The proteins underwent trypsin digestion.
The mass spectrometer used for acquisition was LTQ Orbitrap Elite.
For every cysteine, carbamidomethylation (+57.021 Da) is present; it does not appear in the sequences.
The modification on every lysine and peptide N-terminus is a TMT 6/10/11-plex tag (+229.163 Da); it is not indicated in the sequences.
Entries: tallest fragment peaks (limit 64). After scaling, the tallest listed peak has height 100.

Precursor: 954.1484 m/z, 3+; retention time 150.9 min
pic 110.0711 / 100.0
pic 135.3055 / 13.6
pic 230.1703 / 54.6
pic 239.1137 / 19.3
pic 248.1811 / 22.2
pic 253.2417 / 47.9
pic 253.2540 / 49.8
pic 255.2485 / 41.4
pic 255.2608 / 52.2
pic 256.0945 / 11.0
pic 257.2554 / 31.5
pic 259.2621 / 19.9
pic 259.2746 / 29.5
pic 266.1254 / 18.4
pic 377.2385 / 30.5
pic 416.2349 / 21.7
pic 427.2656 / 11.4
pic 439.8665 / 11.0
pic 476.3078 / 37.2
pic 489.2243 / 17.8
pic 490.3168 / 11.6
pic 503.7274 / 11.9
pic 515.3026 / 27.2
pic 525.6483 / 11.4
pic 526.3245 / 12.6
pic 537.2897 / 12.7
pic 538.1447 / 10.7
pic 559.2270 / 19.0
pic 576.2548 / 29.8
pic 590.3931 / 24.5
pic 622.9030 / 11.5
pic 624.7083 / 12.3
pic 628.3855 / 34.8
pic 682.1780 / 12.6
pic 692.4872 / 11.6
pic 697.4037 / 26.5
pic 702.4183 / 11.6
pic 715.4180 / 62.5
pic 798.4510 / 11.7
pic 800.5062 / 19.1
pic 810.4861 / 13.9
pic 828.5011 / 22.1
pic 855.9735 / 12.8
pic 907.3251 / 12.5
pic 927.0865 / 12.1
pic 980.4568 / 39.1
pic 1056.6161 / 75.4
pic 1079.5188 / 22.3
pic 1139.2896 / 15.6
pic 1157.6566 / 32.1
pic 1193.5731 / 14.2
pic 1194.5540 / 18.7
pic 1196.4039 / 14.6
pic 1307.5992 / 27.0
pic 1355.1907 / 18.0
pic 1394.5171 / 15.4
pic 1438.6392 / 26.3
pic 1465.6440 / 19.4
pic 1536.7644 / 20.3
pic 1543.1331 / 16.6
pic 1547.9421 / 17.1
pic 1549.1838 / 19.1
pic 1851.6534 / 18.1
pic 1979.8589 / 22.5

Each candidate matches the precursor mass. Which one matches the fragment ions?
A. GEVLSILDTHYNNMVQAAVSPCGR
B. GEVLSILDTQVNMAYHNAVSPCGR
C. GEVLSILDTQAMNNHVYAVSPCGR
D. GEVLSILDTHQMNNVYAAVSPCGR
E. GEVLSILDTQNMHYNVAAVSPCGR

Option D, GEVLSILDTHQMNNVYAAVSPCGR.

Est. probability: 0.99
Annotation:
mz,ion
110.0711,H immonium
230.1703,intact tag
239.1137,TH internal
266.1254,HQ internal
416.2349,b2
489.2243,y4
515.3026,b3
559.2270,y5-NH3
576.2548,y5
628.3855,b4
697.4037,b5-H2O
715.4180,b5
800.5062,a6
810.4861,b6-H2O
828.5011,b6
980.4568,y9
1056.6161,b8
1079.5188,y10
1157.6566,b9
1193.5731,y11
1307.5992,y12
1438.6392,y13
1536.7644,b12-NH3